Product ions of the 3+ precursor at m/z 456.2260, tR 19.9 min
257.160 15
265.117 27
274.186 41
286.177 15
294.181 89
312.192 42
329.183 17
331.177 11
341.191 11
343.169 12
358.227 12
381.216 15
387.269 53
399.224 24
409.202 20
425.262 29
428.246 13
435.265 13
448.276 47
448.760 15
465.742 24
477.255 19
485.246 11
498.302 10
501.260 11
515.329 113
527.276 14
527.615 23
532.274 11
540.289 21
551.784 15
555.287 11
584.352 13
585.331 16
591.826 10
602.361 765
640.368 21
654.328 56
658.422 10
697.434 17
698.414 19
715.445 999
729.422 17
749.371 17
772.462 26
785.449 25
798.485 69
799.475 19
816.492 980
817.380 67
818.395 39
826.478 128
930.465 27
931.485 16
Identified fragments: 817.380 (y6); 654.328 (y5); 425.262 (y3); 265.117 (b2); 930.465 (y7); 465.742 (y7++); 540.289 (y4); 409.202 (y6++); 551.784 (y9++); 501.260 (y8++); 532.274 (b5-H2O)
Best match: TYTALYNDLHR
Match confidence: 90%
Other contenders: none
PTMs: none
Chemical formula: C61H91N17O19
Intensity explained: 7%
Cleavages seen: 7 of 10
Protein match: Oxygen-dependent FAD-linked oxidoreductase (MXAN_6144, Q1CZ98)
Position in protein: 243-253
Species: Myxococcus xanthus
Precursor neutral mass: 1365.656 Da
Likely interfering peptide: NKPHVNIGTIGHVDHGK (4+), giving 341.191 (y3); 477.255 (b4); 555.287 (y5); 749.371 (y7)

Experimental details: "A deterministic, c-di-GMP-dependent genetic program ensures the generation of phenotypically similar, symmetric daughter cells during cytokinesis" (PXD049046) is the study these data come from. Source organism: Myxococcus xanthus. Peptides were produced with trypsin as the protease. Instrument: Orbitrap Exploris 480, HCD.